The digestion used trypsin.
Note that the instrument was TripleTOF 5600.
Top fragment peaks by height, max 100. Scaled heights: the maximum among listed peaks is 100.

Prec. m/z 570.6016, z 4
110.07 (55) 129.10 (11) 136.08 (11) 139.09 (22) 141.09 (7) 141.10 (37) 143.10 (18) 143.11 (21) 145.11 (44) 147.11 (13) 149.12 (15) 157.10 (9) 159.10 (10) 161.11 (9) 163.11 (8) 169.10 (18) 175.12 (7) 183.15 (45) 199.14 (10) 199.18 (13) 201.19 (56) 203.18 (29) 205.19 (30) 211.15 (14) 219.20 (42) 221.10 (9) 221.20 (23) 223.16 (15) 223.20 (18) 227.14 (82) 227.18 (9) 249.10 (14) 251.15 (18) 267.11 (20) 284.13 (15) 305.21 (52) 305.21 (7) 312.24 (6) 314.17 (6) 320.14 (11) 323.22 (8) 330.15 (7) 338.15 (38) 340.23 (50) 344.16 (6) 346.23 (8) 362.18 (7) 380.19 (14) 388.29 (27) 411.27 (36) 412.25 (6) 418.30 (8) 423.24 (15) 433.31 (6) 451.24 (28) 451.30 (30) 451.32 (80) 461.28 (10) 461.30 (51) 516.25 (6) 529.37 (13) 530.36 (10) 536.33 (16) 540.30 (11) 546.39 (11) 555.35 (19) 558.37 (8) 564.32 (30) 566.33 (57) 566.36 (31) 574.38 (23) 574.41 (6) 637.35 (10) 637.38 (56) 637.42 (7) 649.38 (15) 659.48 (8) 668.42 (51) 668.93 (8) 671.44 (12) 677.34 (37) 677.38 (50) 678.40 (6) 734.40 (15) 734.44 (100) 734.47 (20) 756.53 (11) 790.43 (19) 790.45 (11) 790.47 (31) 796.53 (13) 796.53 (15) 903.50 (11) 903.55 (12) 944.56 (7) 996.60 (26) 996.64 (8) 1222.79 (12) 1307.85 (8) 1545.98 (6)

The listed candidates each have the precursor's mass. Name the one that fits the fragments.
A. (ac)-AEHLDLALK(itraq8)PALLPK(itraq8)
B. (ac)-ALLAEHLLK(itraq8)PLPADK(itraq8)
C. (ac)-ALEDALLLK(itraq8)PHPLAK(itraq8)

Option B: (ac)-ALLAEHLLK(itraq8)PLPADK(itraq8). b and y ions matched in the spectrum: 1 for A, 12 for B and 2 for C.

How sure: 99%
Labelled peaks:
- y4, 734.44
- b2, 227.14
- y1, 451.32
- y2, 566.33
- y3, 637.38
- immonium H, 110.07
- whole tag, 305.21
- b9++, 668.42
- b3, 340.23
- internal-AEH, 338.15
- b4, 411.27
- precursor-NH3++++, 566.36
- internal-HLLK(itraq8), 796.53
- internal-PAD, 284.13
- internal-EHL, 380.19
- internal-LLK(itraq8)P, 756.53
- b7, 790.45
- b5, 540.30
- internal-AEH-H2O, 320.14
- a2, 199.14
- y6, 944.56
- y1-H2O, 433.31
- b11, 1545.98
- internal-LAE, 314.17